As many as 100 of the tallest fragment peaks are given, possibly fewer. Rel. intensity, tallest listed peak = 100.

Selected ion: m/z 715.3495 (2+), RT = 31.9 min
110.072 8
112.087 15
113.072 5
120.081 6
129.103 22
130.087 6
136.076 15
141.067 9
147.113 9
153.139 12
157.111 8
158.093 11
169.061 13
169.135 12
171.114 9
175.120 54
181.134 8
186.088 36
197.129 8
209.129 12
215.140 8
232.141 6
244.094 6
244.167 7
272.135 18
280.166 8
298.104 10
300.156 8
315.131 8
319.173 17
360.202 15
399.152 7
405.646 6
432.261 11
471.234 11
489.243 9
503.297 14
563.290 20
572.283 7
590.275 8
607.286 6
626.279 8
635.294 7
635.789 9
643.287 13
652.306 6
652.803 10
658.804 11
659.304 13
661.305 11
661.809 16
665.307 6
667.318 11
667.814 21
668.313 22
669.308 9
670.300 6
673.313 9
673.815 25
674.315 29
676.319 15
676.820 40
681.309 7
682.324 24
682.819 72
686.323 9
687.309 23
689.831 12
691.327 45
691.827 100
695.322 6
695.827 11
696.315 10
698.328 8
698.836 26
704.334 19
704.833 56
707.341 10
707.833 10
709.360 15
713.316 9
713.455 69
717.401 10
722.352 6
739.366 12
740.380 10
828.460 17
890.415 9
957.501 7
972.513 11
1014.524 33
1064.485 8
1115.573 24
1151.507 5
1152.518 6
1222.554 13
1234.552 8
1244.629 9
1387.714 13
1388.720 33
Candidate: ANETGEDPIALSGR (confidence 99%)
Modified residues: none
Monoisotopic mass: 1428.6845 Da
Bonds covered: 10 of 13
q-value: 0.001
Assigned peaks:
Imm-R-NH3	112.087
y1-H2O	157.111
a2	158.093
b2-NH3	169.061
y1	175.120
b2	186.088
y2	232.141
b3-NH3	298.104
b3	315.131
y3	319.173
b4-NH3	399.152
y4	432.261
y5	503.297
y8	828.460
y9	957.501
y10	1014.524
y11	1115.573

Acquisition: Proteolytic enzyme: trypsin. Fragmentation method: HCD.